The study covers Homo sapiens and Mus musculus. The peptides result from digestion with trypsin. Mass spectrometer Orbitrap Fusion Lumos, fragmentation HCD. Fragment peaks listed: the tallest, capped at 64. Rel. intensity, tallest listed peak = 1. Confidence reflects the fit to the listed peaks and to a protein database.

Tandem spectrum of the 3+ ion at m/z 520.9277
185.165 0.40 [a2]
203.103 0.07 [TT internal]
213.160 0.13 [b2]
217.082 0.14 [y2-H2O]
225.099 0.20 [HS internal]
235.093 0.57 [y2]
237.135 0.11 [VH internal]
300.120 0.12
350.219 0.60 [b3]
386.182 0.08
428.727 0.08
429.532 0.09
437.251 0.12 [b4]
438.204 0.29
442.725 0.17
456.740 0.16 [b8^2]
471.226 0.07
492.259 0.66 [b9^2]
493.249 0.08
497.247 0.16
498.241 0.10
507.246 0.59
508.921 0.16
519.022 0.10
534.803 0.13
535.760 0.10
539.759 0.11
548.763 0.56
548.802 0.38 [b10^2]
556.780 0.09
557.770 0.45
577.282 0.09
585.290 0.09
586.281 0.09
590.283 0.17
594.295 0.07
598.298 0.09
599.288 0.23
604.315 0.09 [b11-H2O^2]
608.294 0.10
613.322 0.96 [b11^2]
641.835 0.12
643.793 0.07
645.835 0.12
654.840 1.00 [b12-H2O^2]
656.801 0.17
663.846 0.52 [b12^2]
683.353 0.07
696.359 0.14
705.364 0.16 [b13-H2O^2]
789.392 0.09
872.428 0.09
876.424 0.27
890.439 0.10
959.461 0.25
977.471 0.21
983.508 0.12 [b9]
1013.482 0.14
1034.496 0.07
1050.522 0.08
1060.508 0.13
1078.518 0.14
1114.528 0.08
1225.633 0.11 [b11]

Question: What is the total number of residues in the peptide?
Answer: 14 amino acid residues.

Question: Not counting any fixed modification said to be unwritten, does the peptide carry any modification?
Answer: No, nothing to report.

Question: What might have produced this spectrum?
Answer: IVHSSMTRAIETTD [secure, 99%]

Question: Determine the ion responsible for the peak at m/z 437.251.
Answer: m/z 437.251 corresponds to b4, i.e. the first 4 residues (IVHS), charge 1+.

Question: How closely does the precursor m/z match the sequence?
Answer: Theoretical m/z 520.9277; mass error -0.1 ppm.

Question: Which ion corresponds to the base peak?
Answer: Assignment for m/z 654.840: b12-H2O^2, i.e. the first 12 residues (IVHSSMTRAIET), charge 2+ after loss of water.

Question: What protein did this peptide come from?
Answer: Serine/threonine-protein phosphatase PGAM5, mitochondrial (PGAM5, Q96HS1, Homo sapiens), residues 145 to 158.